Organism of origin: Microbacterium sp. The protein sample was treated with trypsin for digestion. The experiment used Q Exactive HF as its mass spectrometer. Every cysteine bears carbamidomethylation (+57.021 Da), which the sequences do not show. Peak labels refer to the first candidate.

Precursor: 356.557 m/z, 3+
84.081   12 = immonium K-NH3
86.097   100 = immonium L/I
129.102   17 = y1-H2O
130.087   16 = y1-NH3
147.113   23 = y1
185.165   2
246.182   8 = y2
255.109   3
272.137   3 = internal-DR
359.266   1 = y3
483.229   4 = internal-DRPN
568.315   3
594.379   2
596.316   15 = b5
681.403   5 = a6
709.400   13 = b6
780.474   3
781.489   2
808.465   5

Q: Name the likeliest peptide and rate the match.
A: IDRPNLLVK (secure)